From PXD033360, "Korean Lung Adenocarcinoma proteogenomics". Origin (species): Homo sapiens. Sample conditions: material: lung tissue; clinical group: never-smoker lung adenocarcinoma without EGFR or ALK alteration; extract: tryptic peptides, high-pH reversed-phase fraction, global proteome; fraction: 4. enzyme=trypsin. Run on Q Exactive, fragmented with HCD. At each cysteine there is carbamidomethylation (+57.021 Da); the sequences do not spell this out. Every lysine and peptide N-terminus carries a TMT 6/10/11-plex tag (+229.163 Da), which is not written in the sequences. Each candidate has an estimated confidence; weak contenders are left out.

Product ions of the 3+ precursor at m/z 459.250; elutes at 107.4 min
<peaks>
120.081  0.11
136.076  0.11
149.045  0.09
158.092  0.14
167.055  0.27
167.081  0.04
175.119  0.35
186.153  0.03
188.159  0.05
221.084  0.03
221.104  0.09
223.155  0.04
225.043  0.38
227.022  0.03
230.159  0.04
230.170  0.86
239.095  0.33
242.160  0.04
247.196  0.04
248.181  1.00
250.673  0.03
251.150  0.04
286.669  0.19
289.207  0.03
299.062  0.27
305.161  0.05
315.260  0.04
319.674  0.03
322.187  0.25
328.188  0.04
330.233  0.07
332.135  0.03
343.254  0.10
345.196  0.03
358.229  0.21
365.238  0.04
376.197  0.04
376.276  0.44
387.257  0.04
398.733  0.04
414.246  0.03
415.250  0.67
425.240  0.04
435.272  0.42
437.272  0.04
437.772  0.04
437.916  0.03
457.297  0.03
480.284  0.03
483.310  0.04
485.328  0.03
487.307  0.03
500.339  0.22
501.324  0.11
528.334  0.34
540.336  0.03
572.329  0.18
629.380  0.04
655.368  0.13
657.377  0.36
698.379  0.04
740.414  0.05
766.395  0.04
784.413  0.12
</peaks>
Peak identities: 230.170 -> cleaved tag, 415.250 -> b2, 435.272 -> y3, 657.377 -> b4, 175.119 -> y1, 528.334 -> b3, 322.187 -> y2, 500.339 -> a3, 358.229 -> b1, 286.669 -> y4++, 572.329 -> y4, 158.092 -> y1-NH3, 655.368 -> y5-CH4SO, 784.413 -> y6-CH4SO, 120.081 -> immonium F, 330.233 -> a1, 305.161 -> y2-NH3, 740.414 -> b5-CH4SO, 629.380 -> a4, 387.257 -> a2, 437.916 -> p-CH4SO+++
Sequences that fit:
* QGIEM(ox)HLFR [99%]
PTMs: oxidation on M5
Molecular formula: C58[13C]4H99N16[15N]O16S
Theoretical neutral mass: 1374.7281 Da
Intensity explained: 53%
Backbone bonds with an ion: 8 of 8
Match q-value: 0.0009
Precursor neutral mass: 1374.728 Da
Order not shown by the fragments: none